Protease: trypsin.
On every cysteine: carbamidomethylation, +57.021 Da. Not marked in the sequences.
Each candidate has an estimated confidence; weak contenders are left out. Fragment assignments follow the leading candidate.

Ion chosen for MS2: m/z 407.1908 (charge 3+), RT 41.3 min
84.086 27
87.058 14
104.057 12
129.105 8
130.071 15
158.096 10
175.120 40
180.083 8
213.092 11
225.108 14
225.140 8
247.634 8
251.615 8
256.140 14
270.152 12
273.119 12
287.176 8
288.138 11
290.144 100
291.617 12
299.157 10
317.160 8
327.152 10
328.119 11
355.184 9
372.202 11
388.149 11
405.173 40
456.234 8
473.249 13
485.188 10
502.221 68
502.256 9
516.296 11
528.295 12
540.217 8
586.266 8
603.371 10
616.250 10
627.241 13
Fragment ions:
- y1, 175.120
- y4++, 251.615
- y2-NH3, 273.119
- b3, 287.176
- y2, 290.144
- y3-NH3, 388.149
- y3, 405.173
- b4, 473.249
- y4, 502.221
Putative peptide: KGTWMNPDDR
ID confidence: 99%
Elemental formula: C51H78N16O17S
Calculated mass: 1218.5452 Da
Error: +4.4 ppm
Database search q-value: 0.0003
Observed mass: 1218.551 Da
Residues the ladder does not order: K1-T3, M5-N6